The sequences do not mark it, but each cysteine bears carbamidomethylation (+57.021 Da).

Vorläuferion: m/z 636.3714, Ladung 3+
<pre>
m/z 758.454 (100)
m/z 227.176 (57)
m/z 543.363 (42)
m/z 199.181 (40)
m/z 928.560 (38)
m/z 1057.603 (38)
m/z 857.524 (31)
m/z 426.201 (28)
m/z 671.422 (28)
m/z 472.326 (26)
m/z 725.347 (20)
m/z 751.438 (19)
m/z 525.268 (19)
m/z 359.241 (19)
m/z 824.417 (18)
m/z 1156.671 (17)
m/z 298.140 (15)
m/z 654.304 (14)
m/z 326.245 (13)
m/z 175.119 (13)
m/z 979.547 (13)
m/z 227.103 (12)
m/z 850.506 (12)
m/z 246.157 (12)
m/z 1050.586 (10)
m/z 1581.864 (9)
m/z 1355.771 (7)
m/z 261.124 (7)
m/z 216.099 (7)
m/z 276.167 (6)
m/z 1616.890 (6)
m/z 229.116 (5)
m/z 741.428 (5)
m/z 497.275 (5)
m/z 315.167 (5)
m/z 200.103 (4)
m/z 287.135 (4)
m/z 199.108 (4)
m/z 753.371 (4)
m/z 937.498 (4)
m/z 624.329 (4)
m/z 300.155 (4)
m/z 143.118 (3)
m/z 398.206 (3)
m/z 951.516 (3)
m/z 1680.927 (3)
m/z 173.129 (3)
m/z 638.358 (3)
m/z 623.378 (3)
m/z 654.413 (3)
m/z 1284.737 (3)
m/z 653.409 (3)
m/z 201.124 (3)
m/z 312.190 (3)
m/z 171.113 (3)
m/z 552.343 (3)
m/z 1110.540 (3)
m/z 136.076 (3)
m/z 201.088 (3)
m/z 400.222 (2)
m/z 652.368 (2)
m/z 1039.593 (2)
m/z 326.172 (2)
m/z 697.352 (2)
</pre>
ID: IIVPEAQVEAVSQALIAR - firm, 99%
PTMs: none
Calculated monoisotopic mass: 1906.0888 Da
Matched intensity: 87%
Protein match: Phenylacetic acid degradation bifunctional protein PaaZ (paaZ, A0A7H8UH34)
Precursor neutral mass: 1906.092 Da
Interpreted peaks: internal-AV-CO at 143.118; internal-AV at 171.113; y1 at 175.119; internal-PE-CO at 199.108; a2 at 199.181; internal-AQ at 200.103; internal-EA at 201.088; internal-VE-CO at 201.124; internal-SQ at 216.099; internal-PE at 227.103; b2 at 227.176; internal-VE at 229.116; y2 at 246.157; internal-SQA at 287.135; internal-PEA at 298.140; internal-VEA at 300.155; internal-VSQ at 315.167; internal-VPE at 326.172; b3 at 326.245; y3 at 359.241; internal-SQAL at 400.222; internal-PEAQ at 426.201; y4 at 472.326; internal-PEAQV at 525.268; y5 at 543.363; b5 at 552.343; b6 at 623.378; internal-PEAQVE at 654.304; y6 at 671.422; y7-NH3 at 741.428; b7 at 751.438; y7 at 758.454; b8 at 850.506; y8 at 857.524; y9 at 928.560; b9 at 979.547; y10-H2O at 1039.593; b10 at 1050.586; y10 at 1057.603; y11 at 1156.671; y12 at 1284.737; y13 at 1355.771; y15 at 1581.864; y16 at 1680.927

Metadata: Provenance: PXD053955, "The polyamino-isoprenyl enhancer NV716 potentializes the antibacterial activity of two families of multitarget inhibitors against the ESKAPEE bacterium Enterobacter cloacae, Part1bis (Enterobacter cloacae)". The sample was obtained from Enterobacter cloacae. Conditions of this sample: strain: ATCC 23355; material: cell lysate; extract: streptavidin enrichment of click-labelled proteins. The sample was digested using trypsin. Note that the instrument was Q Exactive Plus. Fragment m/z values are singly charged equivalents where a charge could be assigned, and as recorded otherwise.